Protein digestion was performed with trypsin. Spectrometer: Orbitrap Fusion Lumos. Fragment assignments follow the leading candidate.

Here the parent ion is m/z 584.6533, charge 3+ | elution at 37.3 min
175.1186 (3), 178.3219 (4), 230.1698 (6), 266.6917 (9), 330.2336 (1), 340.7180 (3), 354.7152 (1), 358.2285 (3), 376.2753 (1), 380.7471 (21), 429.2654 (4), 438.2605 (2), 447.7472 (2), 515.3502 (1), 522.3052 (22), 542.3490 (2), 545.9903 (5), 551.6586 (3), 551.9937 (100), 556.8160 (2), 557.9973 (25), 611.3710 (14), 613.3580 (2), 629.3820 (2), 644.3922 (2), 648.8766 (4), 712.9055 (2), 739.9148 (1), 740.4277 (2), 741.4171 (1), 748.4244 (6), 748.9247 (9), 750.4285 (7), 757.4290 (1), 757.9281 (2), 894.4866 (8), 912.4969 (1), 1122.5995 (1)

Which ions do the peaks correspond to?
y1+ (175.1186); y2++ (266.6917); y4++ (380.7471); y5++ (438.2605); y7++ (522.3052); b1+ (358.2285); b2+ (429.2654); b3+ (542.3490); y2-NH3+ (515.3502); y3-NH3+ (644.3922); y8-H3PO4++ (556.8160); y9-H3PO4++ (613.3580); y10-H3PO4++ (648.8766); b4-H3PO4+ (611.3710); b7-H3PO4+ (894.4866); b9-H3PO4+ (1122.5995); b10-H3PO4++ (740.4277); a1+ (330.2336); parent-H3PO4+++ (551.9937); cleaved tag (230.1698)

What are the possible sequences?
[TMT6plex]-QALS[Phospho]PADVEK[TMT6plex]R
Match confidence: very high

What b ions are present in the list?
b1, b2 and b3.

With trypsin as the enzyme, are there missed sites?
Uncut after K10; total 1.